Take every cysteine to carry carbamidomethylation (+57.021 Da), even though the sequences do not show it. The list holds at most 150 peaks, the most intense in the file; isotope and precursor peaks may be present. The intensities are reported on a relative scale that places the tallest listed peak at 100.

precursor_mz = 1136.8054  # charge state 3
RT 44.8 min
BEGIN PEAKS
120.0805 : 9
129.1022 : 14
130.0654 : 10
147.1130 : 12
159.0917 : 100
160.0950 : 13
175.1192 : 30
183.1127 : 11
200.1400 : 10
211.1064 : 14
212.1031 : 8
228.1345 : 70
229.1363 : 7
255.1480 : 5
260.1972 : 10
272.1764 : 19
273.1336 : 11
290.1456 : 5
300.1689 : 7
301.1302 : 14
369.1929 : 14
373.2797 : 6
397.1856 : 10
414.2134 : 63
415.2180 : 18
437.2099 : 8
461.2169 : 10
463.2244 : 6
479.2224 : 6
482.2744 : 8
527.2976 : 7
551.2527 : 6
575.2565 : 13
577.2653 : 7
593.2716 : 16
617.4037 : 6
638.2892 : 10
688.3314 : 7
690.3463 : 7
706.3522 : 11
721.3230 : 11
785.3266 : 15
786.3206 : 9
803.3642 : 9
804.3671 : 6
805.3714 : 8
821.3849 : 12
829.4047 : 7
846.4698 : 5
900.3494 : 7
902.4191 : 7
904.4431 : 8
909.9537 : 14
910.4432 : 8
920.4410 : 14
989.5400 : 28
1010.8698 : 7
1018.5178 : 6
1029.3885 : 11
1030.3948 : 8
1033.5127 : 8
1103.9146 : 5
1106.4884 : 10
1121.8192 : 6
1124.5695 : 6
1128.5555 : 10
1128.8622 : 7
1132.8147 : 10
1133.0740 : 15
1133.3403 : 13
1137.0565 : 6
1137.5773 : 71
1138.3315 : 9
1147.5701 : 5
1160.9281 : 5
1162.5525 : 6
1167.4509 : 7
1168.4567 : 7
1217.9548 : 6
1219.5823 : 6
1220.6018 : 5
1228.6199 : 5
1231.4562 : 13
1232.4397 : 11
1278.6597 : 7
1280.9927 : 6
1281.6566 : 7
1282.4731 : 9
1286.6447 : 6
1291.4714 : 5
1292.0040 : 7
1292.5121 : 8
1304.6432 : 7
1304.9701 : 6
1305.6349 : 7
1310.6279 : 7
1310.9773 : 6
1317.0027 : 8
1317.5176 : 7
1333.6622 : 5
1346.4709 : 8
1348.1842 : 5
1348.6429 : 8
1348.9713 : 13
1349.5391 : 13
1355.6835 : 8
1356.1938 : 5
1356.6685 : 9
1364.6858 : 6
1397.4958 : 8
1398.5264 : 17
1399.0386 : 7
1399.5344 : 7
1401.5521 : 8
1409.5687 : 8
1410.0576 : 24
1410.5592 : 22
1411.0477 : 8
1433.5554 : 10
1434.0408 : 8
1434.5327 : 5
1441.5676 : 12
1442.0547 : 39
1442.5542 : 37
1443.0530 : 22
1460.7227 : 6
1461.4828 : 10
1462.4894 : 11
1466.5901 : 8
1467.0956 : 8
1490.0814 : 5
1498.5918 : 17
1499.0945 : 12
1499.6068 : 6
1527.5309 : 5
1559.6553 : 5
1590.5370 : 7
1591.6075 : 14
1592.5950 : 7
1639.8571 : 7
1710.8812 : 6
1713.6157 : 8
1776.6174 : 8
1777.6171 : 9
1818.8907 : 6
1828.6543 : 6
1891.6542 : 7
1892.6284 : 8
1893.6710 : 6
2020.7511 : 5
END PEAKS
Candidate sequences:
1) LNWLSVDFNNWKDWEDDSDEDM(+15.99)SNFDR | 0.99
Mass error: -0.2 ppm | Matched intensity: 33% | Bonds covered: 17 of 26 | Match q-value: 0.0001 | Taxon: Homo sapiens | Order not fixed by the main ion series: L1-N2, S5-K12, S18-D19
Peak assignments:
y1 175.1192
y2 290.1456
y3 437.2099
y4 551.2527
y5 638.2892
y6 785.3266
y7 900.3494
y8 1029.3885
y10 1231.4562
y11 1346.4709
y12 1461.4828
y13 1590.5370
y14 1776.6174
y15 1891.6542
y23(2+) 1441.5676
b2 228.1345
b3 414.2134
b4 527.2976
b14 1818.8907
y6-CH4SO 721.3230
y10-CH4SO 1167.4509
y20-NH3(2+) 1282.4731
y23-CH4SO(2+) 1409.5687
b2-NH3 211.1064
b3-NH3 397.1856
a2 200.1400
internal-LSVD 415.2180
immonium F 120.0805
immonium W 159.0917
immonium W iso1 160.0950
b2 iso1 229.1363
y8 iso1 1030.3948
y10-CH4SO iso1 1168.4567
y12 iso1 1462.4894
y14 iso1 1777.6171

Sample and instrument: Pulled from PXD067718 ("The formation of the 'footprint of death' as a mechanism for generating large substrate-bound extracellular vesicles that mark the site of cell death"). Sample source (organism): Homo sapiens. Sample details: strain: A431; treatment: BH3-mimetic cocktail (ABT-737 plus S63845); dose: 2.5 µM ABT-737, 0.5 µM S63845. The peptides come from proteins digested with trypsin. The spectra come from Orbitrap Eclipse, and fragmentation was by HCD.